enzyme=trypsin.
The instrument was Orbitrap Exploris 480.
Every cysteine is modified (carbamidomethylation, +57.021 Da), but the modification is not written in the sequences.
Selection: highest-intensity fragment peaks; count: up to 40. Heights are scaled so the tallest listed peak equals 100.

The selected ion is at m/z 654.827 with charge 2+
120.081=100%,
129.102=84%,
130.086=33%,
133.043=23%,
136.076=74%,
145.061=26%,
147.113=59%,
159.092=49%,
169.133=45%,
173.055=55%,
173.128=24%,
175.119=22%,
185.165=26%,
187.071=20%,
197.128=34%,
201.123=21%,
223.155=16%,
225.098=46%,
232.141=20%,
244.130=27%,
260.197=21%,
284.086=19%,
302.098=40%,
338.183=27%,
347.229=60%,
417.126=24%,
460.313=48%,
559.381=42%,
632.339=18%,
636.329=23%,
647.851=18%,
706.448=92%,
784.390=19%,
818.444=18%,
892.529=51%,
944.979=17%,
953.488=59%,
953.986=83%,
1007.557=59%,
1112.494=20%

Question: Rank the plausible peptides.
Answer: N[+0.9840]GEDWFVLSLK
Probability correct: 98%
Other possibilities: none close

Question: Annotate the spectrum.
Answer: imm(F) = 120.081, y1-H2O = 129.102, y1-NH3 = 130.086, a2 = 145.061, y1 = 147.113, imm(W) = 159.092, b2 = 173.055, LS-CO internal = 173.128, GE internal = 187.071, LS internal = 201.123, y2 = 260.197, b3-H2O = 284.086, b3 = 302.098, y3 = 347.229, b4 = 417.126, y4 = 460.313, y5 = 559.381, y6 = 706.448, y7 = 892.529, y8 = 1007.557